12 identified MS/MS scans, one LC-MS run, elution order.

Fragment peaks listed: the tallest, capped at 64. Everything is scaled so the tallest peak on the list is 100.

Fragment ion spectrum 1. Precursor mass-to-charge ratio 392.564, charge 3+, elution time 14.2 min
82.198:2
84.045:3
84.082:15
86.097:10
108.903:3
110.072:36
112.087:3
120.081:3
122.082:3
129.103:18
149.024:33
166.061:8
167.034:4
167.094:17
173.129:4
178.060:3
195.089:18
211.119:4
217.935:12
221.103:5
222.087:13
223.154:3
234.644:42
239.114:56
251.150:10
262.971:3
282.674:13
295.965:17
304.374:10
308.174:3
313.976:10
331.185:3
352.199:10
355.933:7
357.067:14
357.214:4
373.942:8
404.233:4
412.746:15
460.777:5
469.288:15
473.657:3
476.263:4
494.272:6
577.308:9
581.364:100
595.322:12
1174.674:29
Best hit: THLKDHRRL
Estimated confidence: 90%
Not ruled out: nothing close
Fragment assignments:
  581.364 y(4)
  412.746 y(6)^2+
  469.288 y(7)^2+
  239.114 b(2)
  352.199 b(3)
  595.322 b(5)
  282.674 y(4)-NH3^2+
  404.233 y(6)-NH3^2+
  460.777 y(7)-NH3^2+
  221.103 b(2)-H2O
  577.308 b(5)-H2O
  211.119 a(2)
  223.154 int. HL-CO
  251.150 int. HL
  357.214 int. LKD
  494.272 int. HLKD
  84.082 Imm-K-NH3
  86.097 Imm-L/I
  110.072 Imm-H
  112.087 Imm-R-NH3

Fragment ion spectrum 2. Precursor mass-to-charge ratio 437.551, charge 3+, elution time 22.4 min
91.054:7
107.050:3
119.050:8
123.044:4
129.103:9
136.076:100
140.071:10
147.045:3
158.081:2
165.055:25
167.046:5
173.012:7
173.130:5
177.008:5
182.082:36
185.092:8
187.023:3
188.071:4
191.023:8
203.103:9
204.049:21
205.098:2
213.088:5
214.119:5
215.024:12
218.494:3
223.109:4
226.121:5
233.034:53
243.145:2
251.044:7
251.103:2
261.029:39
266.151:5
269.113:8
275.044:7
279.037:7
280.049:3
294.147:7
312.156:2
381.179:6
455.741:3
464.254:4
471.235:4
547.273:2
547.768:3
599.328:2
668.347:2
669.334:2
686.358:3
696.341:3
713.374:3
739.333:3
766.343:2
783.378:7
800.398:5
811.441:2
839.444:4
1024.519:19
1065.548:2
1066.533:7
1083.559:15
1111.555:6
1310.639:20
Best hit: ETVNKERANSY
Estimated confidence: 90%
Not ruled out: nothing close
Fragment assignments:
  182.082 y(1)
  269.113 y(2)
  739.333 y(6)
  251.103 y(2)-H2O
  213.088 b(2)-H2O
  312.156 b(3)-H2O
  839.444 b(7)-H2O
  455.741 b(8)-H2O^2+
  1024.519 b(9)-H2O
  1111.555 b(10)-H2O
  203.103 a(2)
  1310.639 parent
  471.235 int. ERAN
  136.076 Imm-Y

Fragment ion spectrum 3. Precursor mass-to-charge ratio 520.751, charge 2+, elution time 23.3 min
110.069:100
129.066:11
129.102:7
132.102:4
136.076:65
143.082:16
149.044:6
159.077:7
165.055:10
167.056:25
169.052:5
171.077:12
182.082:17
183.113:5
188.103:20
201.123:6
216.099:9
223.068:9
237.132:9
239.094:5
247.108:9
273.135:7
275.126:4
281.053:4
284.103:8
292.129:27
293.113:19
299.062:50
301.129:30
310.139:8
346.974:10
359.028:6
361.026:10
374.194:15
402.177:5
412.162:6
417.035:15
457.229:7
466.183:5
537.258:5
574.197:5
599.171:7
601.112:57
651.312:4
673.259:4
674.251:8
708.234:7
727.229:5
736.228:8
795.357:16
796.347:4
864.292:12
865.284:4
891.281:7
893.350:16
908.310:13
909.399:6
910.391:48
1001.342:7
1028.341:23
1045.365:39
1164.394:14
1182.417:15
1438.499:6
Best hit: VHHYSGNNI
Estimated confidence: 99%
Not ruled out: nothing close
Fragment assignments:
  132.102 y(1)
  237.132 b(2)
  374.194 b(3)
  537.258 b(4)
  795.357 b(7)
  909.399 b(8)
  110.069 Imm-H
  136.076 Imm-Y

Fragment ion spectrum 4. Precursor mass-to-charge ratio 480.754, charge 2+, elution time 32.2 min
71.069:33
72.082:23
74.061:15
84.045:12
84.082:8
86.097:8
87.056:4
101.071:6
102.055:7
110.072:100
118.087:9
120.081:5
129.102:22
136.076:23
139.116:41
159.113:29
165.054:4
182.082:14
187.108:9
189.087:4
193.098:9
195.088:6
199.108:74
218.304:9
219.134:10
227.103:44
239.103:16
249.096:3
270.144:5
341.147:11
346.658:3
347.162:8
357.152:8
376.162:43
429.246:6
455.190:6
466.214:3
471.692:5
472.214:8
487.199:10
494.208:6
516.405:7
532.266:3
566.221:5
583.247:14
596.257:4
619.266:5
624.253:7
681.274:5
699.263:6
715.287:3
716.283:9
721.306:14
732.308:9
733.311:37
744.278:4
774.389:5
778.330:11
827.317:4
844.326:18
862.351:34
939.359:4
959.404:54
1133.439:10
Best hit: SVKNPESTV
Estimated confidence: 90%
Not ruled out: nothing close
Fragment assignments:
  118.087 y(1)
  219.134 y(2)
  532.266 y(5)
  774.389 y(7)
  187.108 b(2)
  429.246 b(4)
  159.113 a(2)
  72.082 Imm-V
  74.061 Imm-T
  84.045 Imm-E-H2O
  84.082 Imm-K-NH3
  87.056 Imm-N
  102.055 Imm-E

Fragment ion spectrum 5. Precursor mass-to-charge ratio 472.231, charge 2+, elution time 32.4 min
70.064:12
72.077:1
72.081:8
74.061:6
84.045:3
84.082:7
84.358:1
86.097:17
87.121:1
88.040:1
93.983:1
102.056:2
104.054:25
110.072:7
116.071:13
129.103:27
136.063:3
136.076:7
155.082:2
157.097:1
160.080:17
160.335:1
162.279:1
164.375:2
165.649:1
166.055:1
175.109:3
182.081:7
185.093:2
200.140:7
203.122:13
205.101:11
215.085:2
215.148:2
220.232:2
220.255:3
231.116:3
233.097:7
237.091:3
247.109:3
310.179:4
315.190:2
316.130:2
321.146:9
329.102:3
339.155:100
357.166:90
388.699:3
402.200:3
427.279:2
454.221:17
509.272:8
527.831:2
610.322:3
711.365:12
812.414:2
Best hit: MTTTGAAKY
Estimated confidence: 99%
Not ruled out: nothing close
Fragment assignments:
  182.081 y(1)
  310.179 y(2)
  509.272 y(5)
  610.322 y(6)
  711.365 y(7)
  812.414 y(8)
  233.097 b(2)
  215.085 b(2)-H2O
  316.130 b(3)-H2O
  205.101 a(2)
  74.061 Imm-T
  84.082 Imm-K-NH3
  104.054 Imm-M
  136.076 Imm-Y

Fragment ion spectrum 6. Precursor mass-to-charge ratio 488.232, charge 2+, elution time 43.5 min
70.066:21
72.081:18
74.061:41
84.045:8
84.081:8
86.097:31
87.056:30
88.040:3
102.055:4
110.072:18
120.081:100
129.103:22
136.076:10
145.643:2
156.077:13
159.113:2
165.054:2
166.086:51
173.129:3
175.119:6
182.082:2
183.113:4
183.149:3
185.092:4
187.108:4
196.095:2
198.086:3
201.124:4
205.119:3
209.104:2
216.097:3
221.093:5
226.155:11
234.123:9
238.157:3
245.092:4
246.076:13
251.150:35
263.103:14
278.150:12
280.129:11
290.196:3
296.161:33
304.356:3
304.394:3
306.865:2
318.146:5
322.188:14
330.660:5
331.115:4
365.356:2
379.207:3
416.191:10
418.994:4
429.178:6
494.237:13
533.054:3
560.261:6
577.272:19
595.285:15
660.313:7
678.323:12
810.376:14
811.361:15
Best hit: LHAGDTTNF
Estimated confidence: 99%
Not ruled out: nothing close
Fragment assignments:
  166.086 y(1)
  280.129 y(2)
  251.150 b(2)
  322.188 b(3)
  379.207 b(4)
  494.237 b(5)
  595.285 b(6)
  810.376 b(8)
  263.103 y(2)-NH3
  577.272 b(6)-H2O
  678.323 b(7)-H2O
  198.086 int. TN-H2O
  209.104 int. HA
  216.097 int. TN
  74.061 Imm-T
  86.097 Imm-L/I
  87.056 Imm-N
  88.040 Imm-D
  110.072 Imm-H
  120.081 Imm-F

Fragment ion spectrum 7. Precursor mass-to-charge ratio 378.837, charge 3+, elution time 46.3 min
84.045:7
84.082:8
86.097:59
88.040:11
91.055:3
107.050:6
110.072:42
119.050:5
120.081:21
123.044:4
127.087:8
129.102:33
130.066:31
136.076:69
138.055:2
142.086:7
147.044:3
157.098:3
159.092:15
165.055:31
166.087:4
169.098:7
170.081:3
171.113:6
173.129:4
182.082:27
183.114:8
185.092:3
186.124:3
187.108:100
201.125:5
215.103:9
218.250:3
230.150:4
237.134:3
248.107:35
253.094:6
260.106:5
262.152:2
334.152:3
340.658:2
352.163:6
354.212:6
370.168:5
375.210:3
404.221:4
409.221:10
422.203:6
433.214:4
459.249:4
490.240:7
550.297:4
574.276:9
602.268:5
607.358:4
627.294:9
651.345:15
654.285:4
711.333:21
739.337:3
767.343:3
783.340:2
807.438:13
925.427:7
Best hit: DVHDGRSWY
Estimated confidence: 99%
Not ruled out: nothing close
Fragment assignments:
  182.082 y(1)
  783.340 y(6)
  215.103 b(2)
  352.163 b(3)
  340.658 b(6)^2+
  767.343 b(7)
  334.152 b(3)-H2O
  88.040 a(1)
  187.108 a(2)
  110.072 Imm-H
  136.076 Imm-Y
  159.092 Imm-W

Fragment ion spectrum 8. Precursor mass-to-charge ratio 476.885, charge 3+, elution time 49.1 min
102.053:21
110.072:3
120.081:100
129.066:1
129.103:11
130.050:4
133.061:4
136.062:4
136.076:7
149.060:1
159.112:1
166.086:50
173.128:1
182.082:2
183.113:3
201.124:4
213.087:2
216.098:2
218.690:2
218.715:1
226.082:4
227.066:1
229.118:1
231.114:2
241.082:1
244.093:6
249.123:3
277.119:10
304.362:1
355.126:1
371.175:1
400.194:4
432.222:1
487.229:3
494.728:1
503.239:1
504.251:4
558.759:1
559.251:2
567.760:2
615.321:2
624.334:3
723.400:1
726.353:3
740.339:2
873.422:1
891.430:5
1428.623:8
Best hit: DQRSKFENEEF
Estimated confidence: 99%
Not ruled out: nothing close
Fragment assignments:
  166.086 y(1)
  244.093 b(2)
  400.194 b(3)
  487.229 b(4)
  615.321 b(5)
  891.430 b(7)
  503.239 b(8)^2+
  567.760 b(9)^2+
  277.119 y(2)-H2O
  226.082 b(2)-H2O
  227.066 b(2)-NH3
  873.422 b(7)-H2O
  494.728 b(8)-NH3^2+
  558.759 b(9)-H2O^2+
  559.251 b(9)-NH3^2+
  216.098 a(2)
  120.081 Imm-F

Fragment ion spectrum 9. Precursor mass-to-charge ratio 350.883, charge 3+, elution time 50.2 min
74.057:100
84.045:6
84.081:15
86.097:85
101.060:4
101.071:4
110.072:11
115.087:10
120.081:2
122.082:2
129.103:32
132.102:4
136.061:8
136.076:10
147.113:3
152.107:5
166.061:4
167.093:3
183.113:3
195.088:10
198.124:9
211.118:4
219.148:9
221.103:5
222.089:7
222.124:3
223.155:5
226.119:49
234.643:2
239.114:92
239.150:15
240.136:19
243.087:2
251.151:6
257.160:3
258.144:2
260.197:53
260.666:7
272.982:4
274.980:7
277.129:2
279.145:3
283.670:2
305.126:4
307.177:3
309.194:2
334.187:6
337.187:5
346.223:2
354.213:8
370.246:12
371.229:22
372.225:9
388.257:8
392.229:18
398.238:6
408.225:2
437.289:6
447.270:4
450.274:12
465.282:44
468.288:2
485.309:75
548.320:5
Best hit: THILTPQKL
Estimated confidence: 99%
Not ruled out: nothing close
Fragment assignments:
  132.102 y(1)
  260.197 y(2)
  388.257 y(3)
  485.309 y(4)
  239.114 b(2)
  465.282 b(4)
  283.670 b(5)^2+
  370.246 y(3)-H2O
  371.229 y(3)-NH3
  234.643 y(4)-NH3^2+
  221.103 b(2)-H2O
  334.187 b(3)-H2O
  447.270 b(4)-H2O
  548.320 b(5)-H2O
  211.118 a(2)
  437.289 a(4)
  198.124 int. PQ-CO
  223.155 int. HI-CO
  226.119 int. PQ
  251.151 int. HI
  257.160 int. QK
  354.213 int. PQK
  84.045 Imm-Q-NH3
  84.081 Imm-K-NH3
  86.097 Imm-L/I
  101.071 Imm-Q
  110.072 Imm-H

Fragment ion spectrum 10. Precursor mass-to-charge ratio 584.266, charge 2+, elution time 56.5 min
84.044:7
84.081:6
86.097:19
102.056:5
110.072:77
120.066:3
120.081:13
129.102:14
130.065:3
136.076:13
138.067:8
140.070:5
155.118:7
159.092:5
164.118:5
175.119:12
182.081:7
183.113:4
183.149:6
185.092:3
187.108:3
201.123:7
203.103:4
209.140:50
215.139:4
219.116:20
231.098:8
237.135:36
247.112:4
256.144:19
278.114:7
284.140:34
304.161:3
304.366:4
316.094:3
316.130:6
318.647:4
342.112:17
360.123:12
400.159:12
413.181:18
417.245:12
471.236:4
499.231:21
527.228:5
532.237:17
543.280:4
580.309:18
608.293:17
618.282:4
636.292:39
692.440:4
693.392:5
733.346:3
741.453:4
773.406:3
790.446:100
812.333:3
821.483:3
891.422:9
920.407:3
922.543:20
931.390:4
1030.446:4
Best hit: HVFDHPWET
Estimated confidence: 99%
Not ruled out: nothing close
Fragment assignments:
  120.066 y(1)
  532.237 y(4)
  931.390 y(7)
  1030.446 y(8)
  237.135 b(2)
  499.231 b(4)
  636.292 b(5)
  318.647 b(5)^2+
  733.346 b(6)
  102.056 y(1)-H2O
  231.098 y(2)-H2O
  618.282 b(5)-H2O
  209.140 a(2)
  471.236 a(4)
  608.293 a(5)
  413.181 int. PWE
  84.044 Imm-E-H2O
  110.072 Imm-H
  120.081 Imm-F
  159.092 Imm-W

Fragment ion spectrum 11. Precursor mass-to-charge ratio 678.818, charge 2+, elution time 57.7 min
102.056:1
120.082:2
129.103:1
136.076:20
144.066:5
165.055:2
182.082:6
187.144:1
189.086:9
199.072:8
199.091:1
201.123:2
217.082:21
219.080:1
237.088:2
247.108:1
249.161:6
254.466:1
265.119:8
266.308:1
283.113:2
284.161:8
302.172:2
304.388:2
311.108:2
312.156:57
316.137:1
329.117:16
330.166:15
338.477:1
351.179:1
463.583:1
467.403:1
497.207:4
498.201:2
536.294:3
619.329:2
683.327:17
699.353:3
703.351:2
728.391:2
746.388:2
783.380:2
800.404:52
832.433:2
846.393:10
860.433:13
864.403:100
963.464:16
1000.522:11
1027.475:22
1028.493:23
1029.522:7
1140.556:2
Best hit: DTIYPRNPAM(ox)Y
Estimated confidence: 99%
Not ruled out: nothing close
Fragment assignments:
  182.082 y(1)
  329.117 y(2)
  497.207 y(4)
  864.403 y(7)
  1027.475 y(8)
  1140.556 y(9)
  217.082 b(2)
  330.166 b(3)
  746.388 b(6)
  860.433 b(7)
  265.119 y(2)-CH4SO
  311.108 y(2)-H2O
  703.351 y(6)-CH4SO
  800.404 y(7)-CH4SO
  963.464 y(8)-CH4SO
  199.072 b(2)-H2O
  312.156 b(3)-H2O
  189.086 a(2)
  302.172 a(3)
  832.433 a(7)
  219.080 int. AM(ox)
  536.294 int. PRNPA
  683.327 int. PRNPAM(ox)
  136.076 Imm-Y

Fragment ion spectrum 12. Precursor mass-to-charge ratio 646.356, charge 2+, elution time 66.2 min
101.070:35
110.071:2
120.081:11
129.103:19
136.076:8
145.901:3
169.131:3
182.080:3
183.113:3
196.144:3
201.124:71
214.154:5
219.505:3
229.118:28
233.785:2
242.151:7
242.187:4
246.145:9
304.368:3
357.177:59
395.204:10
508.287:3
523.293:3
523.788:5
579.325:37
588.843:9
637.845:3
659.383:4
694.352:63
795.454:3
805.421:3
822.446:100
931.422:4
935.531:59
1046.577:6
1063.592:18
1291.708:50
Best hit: DIQIKDAIGRY
Estimated confidence: 99%
Not ruled out: nothing close
Fragment assignments:
  182.080 y(1)
  395.204 y(3)
  508.287 y(4)
  579.325 y(5)
  694.352 y(6)
  822.446 y(7)
  935.531 y(8)
  1063.592 y(9)
  588.843 y(10)^2+
  229.118 b(2)
  357.177 b(3)
  805.421 y(7)-NH3
  523.293 y(9)-H2O^2+
  523.788 y(9)-NH3^2+
  201.124 a(2)
  637.845 parent-NH3^2+
  1291.708 parent
  214.154 int. IQ-CO
  242.151 int. IQ
  242.187 int. IK
  101.070 Imm-Q
  136.076 Imm-Y

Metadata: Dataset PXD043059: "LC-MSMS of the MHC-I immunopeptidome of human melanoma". Derived from Homo sapiens. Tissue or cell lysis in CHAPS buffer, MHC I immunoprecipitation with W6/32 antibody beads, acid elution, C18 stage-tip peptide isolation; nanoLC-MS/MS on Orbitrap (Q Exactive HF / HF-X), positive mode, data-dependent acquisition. Sample details: extract: MHC class I immunoprecipitated peptides. The peptides under study were measured in the absence of a protease digestion step.